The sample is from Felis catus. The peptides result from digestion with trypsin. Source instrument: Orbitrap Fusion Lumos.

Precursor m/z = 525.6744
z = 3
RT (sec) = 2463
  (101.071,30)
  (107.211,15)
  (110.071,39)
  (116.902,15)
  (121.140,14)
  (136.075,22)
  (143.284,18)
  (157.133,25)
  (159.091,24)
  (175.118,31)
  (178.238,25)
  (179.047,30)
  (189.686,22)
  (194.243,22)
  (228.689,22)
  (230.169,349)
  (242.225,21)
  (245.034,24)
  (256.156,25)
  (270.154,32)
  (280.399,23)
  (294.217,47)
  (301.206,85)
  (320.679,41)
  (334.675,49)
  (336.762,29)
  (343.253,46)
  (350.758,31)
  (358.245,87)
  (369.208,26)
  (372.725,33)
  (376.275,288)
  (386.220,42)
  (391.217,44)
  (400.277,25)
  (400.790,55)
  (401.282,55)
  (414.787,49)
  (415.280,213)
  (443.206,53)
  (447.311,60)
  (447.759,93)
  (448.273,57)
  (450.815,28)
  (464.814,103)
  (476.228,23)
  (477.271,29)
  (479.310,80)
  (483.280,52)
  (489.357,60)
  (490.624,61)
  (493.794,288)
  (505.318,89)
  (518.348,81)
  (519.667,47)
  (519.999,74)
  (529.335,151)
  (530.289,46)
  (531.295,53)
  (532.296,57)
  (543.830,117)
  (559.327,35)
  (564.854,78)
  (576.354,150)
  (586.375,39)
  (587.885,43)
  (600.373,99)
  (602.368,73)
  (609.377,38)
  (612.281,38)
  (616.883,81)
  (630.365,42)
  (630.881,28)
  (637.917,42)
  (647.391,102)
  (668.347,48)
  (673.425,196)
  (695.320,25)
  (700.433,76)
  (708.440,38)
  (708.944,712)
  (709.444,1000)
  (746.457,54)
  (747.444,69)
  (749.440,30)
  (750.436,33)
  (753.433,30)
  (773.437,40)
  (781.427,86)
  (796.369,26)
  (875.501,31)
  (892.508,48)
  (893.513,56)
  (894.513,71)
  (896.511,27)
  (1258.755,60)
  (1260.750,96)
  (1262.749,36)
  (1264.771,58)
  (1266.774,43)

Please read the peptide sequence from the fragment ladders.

The precursor at m/z 525.6744, charge 3+, has a neutral mass of 1574.001 Da.

For the y series, read from the C-terminus and start from water plus a proton (19.018):
y1 376.275: +357.257 = K(+229.16)
y2 447.311: +71.036 = A
y3 518.348: +71.037 = A
y4 647.391: +129.043 = E
y5 746.457: +99.066 = V
y6 875.501: +129.044 = E
Last y -> MH+ (whole peptide): 699.51 = a gap that may be K(+229.16) + L/I, after taking off the terminal +229.16 (this step gives no order)

Combined: (699.51 Da)EVEAAK(+229.16). These steps give only the mass of each gap.

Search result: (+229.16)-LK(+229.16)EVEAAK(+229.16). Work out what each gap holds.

The gap of 699.51 is (+229.16)-LK(+229.16), calculated 699.505.
The peptide's calculated mass is 1574.001 Da.

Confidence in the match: very high
Ions assigned: 230.169 intact tag; 343.253 b1; 350.758 b2²⁺; 376.275 y1; 415.280 b3²⁺; 447.311 y2; 464.814 b4²⁺; 518.348 y3; 519.667 p-H2O³⁺; 519.999 p-NH3³⁺; 529.335 b5²⁺; 564.854 b6²⁺; 586.375 int. K(+229.16)EV; 600.373 b7²⁺; 616.883 y7²⁺; 630.365 y4-NH3; 647.391 y4; 746.457 y5; 875.501 y6